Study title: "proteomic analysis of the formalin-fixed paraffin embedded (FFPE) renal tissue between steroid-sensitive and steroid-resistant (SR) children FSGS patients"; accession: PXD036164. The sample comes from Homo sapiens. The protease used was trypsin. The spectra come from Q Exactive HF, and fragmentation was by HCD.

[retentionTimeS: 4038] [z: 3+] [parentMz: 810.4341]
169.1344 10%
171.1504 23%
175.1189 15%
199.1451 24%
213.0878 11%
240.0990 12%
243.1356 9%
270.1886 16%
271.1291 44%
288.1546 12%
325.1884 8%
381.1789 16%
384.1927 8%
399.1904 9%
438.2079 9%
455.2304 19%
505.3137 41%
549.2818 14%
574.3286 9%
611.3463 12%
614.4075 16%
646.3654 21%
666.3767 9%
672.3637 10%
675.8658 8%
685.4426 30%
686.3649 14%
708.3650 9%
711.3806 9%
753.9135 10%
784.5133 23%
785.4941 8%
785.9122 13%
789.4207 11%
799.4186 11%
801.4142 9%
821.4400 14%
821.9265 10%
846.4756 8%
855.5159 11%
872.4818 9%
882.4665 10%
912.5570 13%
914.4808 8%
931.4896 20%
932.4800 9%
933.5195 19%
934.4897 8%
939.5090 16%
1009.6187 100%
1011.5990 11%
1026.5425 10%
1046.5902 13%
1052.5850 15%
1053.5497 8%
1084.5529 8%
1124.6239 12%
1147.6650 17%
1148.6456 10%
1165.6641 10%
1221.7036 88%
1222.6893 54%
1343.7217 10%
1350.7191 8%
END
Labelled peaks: 175.12: y1 +R; 549.28: y5; 799.42: y7 +LH; 1026.54: y9 +NI; 785.91: y15 2+; 821.44: y16 2+ +A; 914.48: y17 2+ +W; 199.15: b2 +VV; 753.91: y15-CH4SO 2+; 882.47: y17-CH4SO 2+; 932.48: b18-NH3 2+; 171.15: a2
Matches:
  VVAFGQWAGVAGM[Oxidation]INILHGM[Oxidation]GLR, 90%
Mods: oxidation on M13 and oxidation on M20 | Theoretical neutral mass: 2428.2508 Da | Share of listed intensity explained: 15% | Bonds covered: 8 of 22 | Protein: Alpha-aminoadipic semialdehyde synthase, mitochondrial (AASS, Q9UDR5) | Location: 147-169 | Order not shown by the fragments: A3-Q6, G9-I14, N15-I16, L17-H18, G19-L22